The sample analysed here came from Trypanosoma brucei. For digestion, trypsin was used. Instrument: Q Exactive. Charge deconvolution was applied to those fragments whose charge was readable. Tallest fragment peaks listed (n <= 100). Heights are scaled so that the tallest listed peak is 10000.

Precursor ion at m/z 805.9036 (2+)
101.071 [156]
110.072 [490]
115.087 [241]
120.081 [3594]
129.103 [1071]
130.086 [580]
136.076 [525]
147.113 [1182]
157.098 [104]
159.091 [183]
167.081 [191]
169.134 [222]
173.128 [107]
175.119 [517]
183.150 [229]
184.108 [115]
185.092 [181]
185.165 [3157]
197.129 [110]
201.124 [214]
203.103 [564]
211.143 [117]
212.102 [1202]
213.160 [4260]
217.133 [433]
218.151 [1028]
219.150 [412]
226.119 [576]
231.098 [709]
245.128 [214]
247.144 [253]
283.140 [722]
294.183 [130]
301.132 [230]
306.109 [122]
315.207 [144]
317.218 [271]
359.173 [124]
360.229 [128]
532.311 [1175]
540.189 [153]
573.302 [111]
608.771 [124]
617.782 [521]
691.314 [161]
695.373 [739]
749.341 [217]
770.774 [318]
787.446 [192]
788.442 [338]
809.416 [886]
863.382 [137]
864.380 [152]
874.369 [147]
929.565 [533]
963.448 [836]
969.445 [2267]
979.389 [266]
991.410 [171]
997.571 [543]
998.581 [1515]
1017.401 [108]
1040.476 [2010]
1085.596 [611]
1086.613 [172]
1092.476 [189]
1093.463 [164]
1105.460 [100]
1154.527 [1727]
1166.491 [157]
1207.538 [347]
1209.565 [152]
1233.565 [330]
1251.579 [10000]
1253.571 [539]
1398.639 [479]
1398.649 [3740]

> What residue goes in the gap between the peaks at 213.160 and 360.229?
They sit 147.069 apart, and that matches phenylalanine (F) (residue mass 147.068).

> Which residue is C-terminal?
That is lysine (K).

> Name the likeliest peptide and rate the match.
LVFPNAC[Carbamidomethyl]NYGGTVAK - 0.99

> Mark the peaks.
120.081 → immonium F
129.103 → y1-H2O+
130.086 → y1-NH3+
136.076 → immonium Y
147.113 → y1+
184.108 → int PN-CO
185.165 → a2+
201.124 → y2-NH3+
212.102 → int PN
213.160 → b2+
217.133 → int FP-CO
218.151 → y2+
219.150 → int VF-CO
245.128 → int FP
247.144 → int VF
283.140 → int PNA
317.218 → y3+
359.173 → int FPN
360.229 → b3+
532.311 → y6+
617.782 → y12-NH3++
691.314 → y13-NH3++
695.373 → y7+
809.416 → y8+
969.445 → y9+
1040.476 → y10+
1154.527 → y11+
1233.565 → y12-H2O+
1251.579 → y12+
1398.649 → y13+

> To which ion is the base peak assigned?
Identity of m/z 1251.579: y12+ - the last 12 residues (PNACNYGGTVAK), charge 1+.